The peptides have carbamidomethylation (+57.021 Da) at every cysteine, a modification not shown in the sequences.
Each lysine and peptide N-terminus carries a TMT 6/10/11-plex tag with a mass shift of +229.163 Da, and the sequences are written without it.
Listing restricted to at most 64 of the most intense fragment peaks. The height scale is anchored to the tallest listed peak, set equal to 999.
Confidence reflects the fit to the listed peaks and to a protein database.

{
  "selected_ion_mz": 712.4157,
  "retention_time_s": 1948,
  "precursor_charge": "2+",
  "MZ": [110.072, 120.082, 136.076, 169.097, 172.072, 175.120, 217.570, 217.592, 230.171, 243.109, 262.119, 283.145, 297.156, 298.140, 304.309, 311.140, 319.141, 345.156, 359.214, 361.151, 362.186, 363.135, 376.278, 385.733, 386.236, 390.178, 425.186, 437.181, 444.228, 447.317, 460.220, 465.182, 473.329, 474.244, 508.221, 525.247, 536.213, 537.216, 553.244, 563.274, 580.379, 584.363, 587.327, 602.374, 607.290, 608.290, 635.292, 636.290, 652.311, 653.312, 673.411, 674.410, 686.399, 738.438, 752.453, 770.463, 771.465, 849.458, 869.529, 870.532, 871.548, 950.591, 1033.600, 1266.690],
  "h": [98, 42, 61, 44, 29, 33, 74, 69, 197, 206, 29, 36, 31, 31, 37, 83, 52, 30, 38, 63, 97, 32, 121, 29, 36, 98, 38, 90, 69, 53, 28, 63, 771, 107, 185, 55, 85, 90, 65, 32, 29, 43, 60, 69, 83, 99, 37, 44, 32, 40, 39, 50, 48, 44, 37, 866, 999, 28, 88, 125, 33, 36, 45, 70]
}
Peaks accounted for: 376.278 [y1]; 447.317 [y2]; 738.438 [y4]; 950.591 [y6]; 359.214 [b1]; 474.244 [b2]; 587.327 [b3]; 686.399 [b4]; 849.458 [b5]; 136.076 [Imm-Y]; 230.171 [cleaved tag]
Assignment: EDLVYQAK
Estimated probability: 0.90
Alternatives: none found
Mods: only the fixed ones | Elemental formula: C59[13C]8H108N12[15N]2O19 | Bonds covered: 7 of 7 | Protein match: 14-3-3 protein epsilon (Ywhae, P62260) | Taxon: Rattus norvegicus | Observed mass: 1422.817 Da

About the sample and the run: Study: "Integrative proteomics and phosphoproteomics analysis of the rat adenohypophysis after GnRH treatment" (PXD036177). Organism(s): Rattus norvegicus. The sample: material: adenohypophysis; multiplexed conditions: negative control and GnRH (gonadorelin) treated. Peptides were produced with trypsin as the protease. Fragmentation: HCD; instrument: Q Exactive HF.